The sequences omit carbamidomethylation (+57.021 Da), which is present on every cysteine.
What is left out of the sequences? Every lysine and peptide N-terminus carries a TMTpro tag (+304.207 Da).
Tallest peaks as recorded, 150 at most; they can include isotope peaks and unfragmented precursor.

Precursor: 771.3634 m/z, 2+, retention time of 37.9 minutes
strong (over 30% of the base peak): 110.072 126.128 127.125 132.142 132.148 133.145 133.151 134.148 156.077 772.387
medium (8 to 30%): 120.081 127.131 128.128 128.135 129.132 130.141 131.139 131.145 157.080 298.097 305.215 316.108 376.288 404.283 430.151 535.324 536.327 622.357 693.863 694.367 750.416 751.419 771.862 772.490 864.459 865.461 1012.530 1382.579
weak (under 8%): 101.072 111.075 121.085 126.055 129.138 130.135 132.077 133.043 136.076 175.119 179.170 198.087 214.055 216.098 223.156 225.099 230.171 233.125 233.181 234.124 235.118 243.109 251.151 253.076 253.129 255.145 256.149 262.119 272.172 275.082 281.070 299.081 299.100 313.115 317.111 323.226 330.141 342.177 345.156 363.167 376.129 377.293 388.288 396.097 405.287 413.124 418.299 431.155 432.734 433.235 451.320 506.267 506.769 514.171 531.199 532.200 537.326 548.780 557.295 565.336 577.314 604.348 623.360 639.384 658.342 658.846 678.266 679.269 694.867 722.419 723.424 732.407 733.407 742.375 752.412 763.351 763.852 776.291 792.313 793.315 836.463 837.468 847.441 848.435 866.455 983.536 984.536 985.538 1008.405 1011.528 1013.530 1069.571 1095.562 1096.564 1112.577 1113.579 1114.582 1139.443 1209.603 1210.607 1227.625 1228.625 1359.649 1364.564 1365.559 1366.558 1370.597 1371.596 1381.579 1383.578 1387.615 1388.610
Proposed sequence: VMSQNFTNCH
Confidence: very high, 99%
Also possible: nothing close
Theoretical neutral mass: 1540.7087 Da
Bonds covered: 9 of 9
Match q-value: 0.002
Protein match: Ras GTPase-activating protein-binding protein 1 (G3BP1, Q13283)
Residues: 65-74
Measured neutral mass: 1540.712 Da
Order taken from the database: none
Marked peaks: tag reporter (133.15) | y1 (156.08) | tag reporter (133.15) | tag reporter (134.15) | tag reporter (132.15) | imm H (110.07) | tag reporter (132.14) | tag reporter (127.13) | tag reporter (126.13) | b1 (404.28) | tag reporter (127.13) | tag reporter (128.13) | y2 (316.11) | b5 isotope (865.46) | b2 (535.32) | imm F (120.08) | b5 (864.46) | tag reporter (128.14) | b4 (750.42) | tag reporter (131.14) | tag reporter (129.13) | y2-H2O (298.10) | a1 (376.29) | intact tag (305.22) | b4 isotope (751.42) | b3 (622.36) | y1 isotope (157.08) | y3 (430.15) | tag reporter (131.15) | tag reporter (130.14) | b2 isotope (536.33) | b1 isotope (405.29) | tag reporter (129.14) | y4 (531.20) | imm C(cam) (133.04) | b6 (1011.53) | tag reporter (130.14) | int. SQ (216.10) | b3 isotope (623.36) | y3-NH3 (413.12) | imm H isotope (111.08) | y2 isotope (317.11) | y4 isotope (532.20) | y3 isotope (431.16) | a6 (983.54) | y2-H2O isotope (299.10) | a4 (722.42) | b7 (1112.58) | y4-NH3 (514.17) | imm Q (101.07) | a5 isotope (837.47) | a5 (836.46) | imm F isotope (121.09) | int. NFT-H2O (345.16) | a1 isotope (377.29) | y5 (678.27) | int. NC (275.08) | b8-NH3 isotope (1210.61) | int. NF-CO (234.12) | b4-H2O (732.41) | int. SQN (330.14) | b2 2nd isotope (537.33) | int. NF (262.12) | a4 isotope (723.42) | y6 (792.31) | b3-H2O (604.35) | int. TNC (376.13) | b8-NH3 (1209.60) | int. NFT (363.17) | int. SQ-H2O (198.09) | int. QN (243.11)

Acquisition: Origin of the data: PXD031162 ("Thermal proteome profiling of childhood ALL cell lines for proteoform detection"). The sample comes from Homo sapiens. enzyme=trypsin. Tandem mass spectra were obtained on Q Exactive HF by means of HCD fragmentation.